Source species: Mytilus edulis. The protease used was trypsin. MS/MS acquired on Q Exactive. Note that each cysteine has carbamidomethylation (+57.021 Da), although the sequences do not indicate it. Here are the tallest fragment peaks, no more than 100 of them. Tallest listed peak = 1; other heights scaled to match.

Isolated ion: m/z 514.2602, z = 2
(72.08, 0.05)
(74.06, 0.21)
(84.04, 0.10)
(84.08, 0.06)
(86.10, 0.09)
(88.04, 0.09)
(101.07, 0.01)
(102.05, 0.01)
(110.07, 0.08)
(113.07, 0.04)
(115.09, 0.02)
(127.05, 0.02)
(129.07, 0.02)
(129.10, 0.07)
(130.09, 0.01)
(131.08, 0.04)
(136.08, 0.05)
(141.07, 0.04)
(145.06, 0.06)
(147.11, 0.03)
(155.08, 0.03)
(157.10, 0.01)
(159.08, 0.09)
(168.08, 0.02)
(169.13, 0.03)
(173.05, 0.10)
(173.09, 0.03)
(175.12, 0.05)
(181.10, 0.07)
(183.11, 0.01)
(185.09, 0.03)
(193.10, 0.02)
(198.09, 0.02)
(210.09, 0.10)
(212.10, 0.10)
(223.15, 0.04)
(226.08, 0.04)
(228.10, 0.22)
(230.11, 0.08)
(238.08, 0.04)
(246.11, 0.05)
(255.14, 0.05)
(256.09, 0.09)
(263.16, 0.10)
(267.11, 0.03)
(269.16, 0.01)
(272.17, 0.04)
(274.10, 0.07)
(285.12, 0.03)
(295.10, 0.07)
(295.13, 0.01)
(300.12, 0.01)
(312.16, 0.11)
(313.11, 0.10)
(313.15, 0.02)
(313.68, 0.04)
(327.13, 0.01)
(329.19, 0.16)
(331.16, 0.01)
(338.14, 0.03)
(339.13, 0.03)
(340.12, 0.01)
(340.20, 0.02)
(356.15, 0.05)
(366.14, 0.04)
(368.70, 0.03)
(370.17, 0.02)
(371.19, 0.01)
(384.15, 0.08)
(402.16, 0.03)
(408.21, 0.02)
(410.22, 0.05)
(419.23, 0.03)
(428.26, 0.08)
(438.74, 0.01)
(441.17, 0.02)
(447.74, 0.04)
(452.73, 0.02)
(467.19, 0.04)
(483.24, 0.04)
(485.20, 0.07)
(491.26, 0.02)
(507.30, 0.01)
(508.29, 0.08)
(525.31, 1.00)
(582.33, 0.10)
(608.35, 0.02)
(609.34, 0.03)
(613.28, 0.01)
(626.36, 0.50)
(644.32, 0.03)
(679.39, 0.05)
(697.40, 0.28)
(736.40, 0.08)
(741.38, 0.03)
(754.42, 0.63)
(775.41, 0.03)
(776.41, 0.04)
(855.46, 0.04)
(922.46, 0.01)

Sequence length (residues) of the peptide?
11 residues long.

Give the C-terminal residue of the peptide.
That is arginine (R).

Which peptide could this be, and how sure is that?
1. DGTGATPVGPR, 0.99

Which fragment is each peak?
175.12 [y1] | 272.17 [y2] | 329.19 [y3] | 428.26 [y4] | 525.31 [y5] | 263.16 [y5++] | 626.36 [y6] | 313.68 [y6++] | 697.40 [y7] | 754.42 [y8] | 855.46 [y9] | 173.05 [b2] | 274.10 [b3] | 402.16 [b5] | 255.14 [y2-NH3] | 312.16 [y3-NH3] | 508.29 [y5-NH3] | 608.35 [y6-H2O] | 609.34 [y6-NH3] | 679.39 [y7-H2O] | 340.20 [y7-H2O++] | 736.40 [y8-H2O] | 368.70 [y8-H2O++] | 419.23 [y9-H2O++] | 447.74 [y10-H2O++] | 256.09 [b3-H2O] | 313.11 [b4-H2O] | 384.15 [b5-H2O] | 485.20 [b6-H2O] | 88.04 [a1] | 145.06 [a2] | 246.11 [a3] | 101.07 [GA-CO internal] | 129.07 [GA internal] | 129.10 [VG-CO internal] | 131.08 [GT-CO internal] | 141.07 [GT-H2O internal] | 155.08 [GP internal] | 157.10 [VG internal] | 159.08 [GT internal] | 173.09 [AT internal] | 212.10 [TGA-H2O internal] | 230.11 [TGA internal] | 331.16 [TGAT internal] | 72.08 [V immonium] | 74.06 [T immonium]

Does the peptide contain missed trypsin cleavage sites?
Zero.